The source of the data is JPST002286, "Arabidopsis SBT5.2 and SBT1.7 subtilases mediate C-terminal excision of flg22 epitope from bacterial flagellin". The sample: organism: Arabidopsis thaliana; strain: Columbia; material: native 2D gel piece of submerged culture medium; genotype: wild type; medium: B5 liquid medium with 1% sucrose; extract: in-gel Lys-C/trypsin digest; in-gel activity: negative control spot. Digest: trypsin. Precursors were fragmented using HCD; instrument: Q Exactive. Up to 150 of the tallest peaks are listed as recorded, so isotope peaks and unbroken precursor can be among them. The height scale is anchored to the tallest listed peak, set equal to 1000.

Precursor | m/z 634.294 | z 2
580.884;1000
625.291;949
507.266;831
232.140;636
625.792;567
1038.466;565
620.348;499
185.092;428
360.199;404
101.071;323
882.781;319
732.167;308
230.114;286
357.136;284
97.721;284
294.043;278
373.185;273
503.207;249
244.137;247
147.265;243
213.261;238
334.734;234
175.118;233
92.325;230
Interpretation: QTSGC(+57.02)NLFQGR 99%
Modifications: carbamidomethylation on C5
Theoretical neutral mass: 1266.5775 Da
Matched intensity: 56%
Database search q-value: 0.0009
Measured neutral mass: 1266.573 Da
Residues whose order the peaks leave open: Q1-T2, S3-N6
Ion assignments:
101.071: a1
175.118: y1
230.114: b2
232.140: y2
357.136: b4-NH3
360.199: y3
507.266: y4
620.348: y5
625.291: prec-H2O++
625.792: prec-H2O++ isotope
1038.466: y9